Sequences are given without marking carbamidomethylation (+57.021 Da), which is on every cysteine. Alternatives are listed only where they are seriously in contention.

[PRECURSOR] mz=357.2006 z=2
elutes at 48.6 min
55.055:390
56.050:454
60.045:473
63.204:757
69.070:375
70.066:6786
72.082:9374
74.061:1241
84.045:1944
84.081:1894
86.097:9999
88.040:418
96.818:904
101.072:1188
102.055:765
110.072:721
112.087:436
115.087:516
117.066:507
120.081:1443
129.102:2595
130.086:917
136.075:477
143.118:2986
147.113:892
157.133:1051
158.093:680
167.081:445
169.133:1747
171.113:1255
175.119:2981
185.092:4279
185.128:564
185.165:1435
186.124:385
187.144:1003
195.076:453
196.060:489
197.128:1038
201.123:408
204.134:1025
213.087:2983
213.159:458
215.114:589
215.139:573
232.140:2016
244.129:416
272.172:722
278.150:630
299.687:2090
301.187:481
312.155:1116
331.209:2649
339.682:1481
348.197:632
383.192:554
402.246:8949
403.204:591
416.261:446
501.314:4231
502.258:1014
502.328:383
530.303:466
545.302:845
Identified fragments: 70.066 P immonium, 72.082 V immonium, 88.040 a1, 112.087 R-NH3 immonium, 143.118 int VA-CO, 158.093 y1-NH3, 169.133 int PV-CO, 171.113 int VA, 175.119 y1, 185.092 a2, 195.076 b2-H2O, 197.128 int PV, 213.087 b2, 215.114 y2-NH3, 232.140 y2, 299.687 y6++, 312.155 b3, 331.209 y3, 348.197 parent-H2O++, 383.192 b4, 402.246 y4, 501.314 y5
Sequences that fit:
1. DPVAVGR: almost certain, 99%
Mods: none
Formula: C30H52N10O10
Calculated monoisotopic mass: 712.3868 Da
Mass error: -0.2 ppm
Bond coverage: 6 of 6
Measured neutral mass: 712.387 Da
Order not fixed by the main ion series: none

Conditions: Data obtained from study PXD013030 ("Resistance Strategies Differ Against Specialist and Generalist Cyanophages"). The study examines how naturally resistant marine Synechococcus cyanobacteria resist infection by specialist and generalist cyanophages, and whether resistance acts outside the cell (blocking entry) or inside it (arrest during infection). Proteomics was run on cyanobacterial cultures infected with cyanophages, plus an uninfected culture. Sample details: organism: Synechococcus; treatment: cyanophage infection. Peptides were generated by digestion with trypsin. The mass spectrometer used was Q Exactive, with HCD as the fragmentation method.